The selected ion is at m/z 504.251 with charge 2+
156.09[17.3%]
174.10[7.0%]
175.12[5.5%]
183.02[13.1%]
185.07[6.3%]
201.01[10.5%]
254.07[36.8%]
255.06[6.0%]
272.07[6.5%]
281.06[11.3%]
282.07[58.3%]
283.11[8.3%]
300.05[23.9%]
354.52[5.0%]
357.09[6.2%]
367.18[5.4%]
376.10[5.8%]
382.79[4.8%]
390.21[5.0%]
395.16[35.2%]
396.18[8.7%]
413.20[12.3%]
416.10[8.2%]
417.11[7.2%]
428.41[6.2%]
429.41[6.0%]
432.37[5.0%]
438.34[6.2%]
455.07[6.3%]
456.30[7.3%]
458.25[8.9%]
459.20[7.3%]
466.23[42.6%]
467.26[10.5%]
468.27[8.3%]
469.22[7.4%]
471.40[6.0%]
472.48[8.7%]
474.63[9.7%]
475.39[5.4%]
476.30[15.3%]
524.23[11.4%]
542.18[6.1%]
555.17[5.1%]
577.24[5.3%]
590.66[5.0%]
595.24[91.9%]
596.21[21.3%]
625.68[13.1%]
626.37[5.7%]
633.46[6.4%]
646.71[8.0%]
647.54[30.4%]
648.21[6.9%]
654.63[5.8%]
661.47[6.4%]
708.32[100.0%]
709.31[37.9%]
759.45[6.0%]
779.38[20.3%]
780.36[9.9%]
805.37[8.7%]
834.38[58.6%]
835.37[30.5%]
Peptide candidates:
1. [Acetyl]-WAIEAGYR: medium, 80%
2. other: very low, 20%
Explained peaks:
m/z 708.32: y6
m/z 595.24: y5
m/z 282.07: b2-H2O
m/z 466.23: y4
m/z 709.31: y6 isotope
m/z 395.16: y3
m/z 300.05: b2
m/z 596.21: y5 isotope
m/z 779.38: y7
m/z 413.20: b3
m/z 524.23: b4-H2O
m/z 467.26: y4 isotope
m/z 201.01: a1
m/z 780.36: y7 isotope
m/z 396.18: y3 isotope
m/z 805.37: a7
m/z 272.07: a2
m/z 542.18: b4
m/z 175.12: y1
m/z 577.24: y5-H2O
m/z 390.21: y7^2

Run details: The sample analysed here came from Trypanosoma cruzi Dm28c. Conditions of this sample: strain: Dm28c; genotype: wild type. Enzyme used for proteolysis: trypsin. The peptides were measured on LTQ Orbitrap XL ETD. Fragment m/z values are accurate only to about 0.5.